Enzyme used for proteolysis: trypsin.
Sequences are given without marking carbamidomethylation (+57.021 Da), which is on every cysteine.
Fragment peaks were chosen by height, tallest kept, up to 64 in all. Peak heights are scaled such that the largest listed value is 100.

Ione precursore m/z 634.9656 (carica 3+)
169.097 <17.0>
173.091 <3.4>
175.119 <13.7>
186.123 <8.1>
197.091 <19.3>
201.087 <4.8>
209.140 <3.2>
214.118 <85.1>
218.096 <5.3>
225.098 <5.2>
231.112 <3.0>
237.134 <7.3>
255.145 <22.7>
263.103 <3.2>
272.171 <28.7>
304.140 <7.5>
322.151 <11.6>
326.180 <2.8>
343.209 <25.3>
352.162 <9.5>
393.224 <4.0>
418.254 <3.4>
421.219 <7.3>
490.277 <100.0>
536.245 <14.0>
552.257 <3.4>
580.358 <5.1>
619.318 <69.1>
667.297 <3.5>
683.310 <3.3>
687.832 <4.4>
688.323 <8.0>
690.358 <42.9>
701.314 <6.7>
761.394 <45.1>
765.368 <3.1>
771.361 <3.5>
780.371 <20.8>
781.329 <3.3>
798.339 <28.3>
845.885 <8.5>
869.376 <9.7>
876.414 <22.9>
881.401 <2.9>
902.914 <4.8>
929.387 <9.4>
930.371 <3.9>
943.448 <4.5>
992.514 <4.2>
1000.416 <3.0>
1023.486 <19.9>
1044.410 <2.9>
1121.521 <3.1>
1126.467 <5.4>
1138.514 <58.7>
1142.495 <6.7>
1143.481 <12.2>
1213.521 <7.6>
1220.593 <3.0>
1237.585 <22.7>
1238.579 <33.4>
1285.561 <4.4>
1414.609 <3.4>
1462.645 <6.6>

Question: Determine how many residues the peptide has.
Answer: Residue count: 17.

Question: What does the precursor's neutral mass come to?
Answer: Result 1901.875 Da; calc: (m/z − 1.00728) × 3.

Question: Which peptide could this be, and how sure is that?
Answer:
1. VNMPSHVDFDAAEFAPR (confidence 99%)

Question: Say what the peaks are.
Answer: 169.097: int. AP; 173.091: int. AE-CO; 175.119: y1+; 186.123: a2+; 197.091: b2-NH3+; 201.087: int. AE; 209.140: int. HV-CO; 214.118: b2+; 225.098: int. SH; 237.134: int. HV; 255.145: y2-NH3+; 263.103: int. DF; 272.171: y2+; 304.140: int. PSH-H2O; 322.151: int. PSH; 326.180: y3-NH3+; 343.209: y3+; 352.162: int. HVD; 421.219: int. PSHV; 490.277: y4+; 536.245: int. PSHVD; 619.318: y5+; 683.310: int. PSHVDF; 687.832: y12++; 690.358: y6+; 761.394: y7+; 765.368: b7+; 771.361: y14-NH3++; 876.414: y8+; 1023.486: y9+; 1138.514: y10+; 1142.495: b10+; 1213.521: b11+; 1237.585: y11+; 1238.579: y11+ iso1

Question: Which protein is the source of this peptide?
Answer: Uncharacterized protein (SMACR_05325, A0A8S8ZWJ2), residues 68 to 84.

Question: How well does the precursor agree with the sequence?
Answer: Theoretical m/z = 634.9650, thus error = +1.0 ppm.

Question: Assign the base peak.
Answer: The signal at m/z 490.277 is annotated y4+: the last 4 residues (FAPR), charge 1+.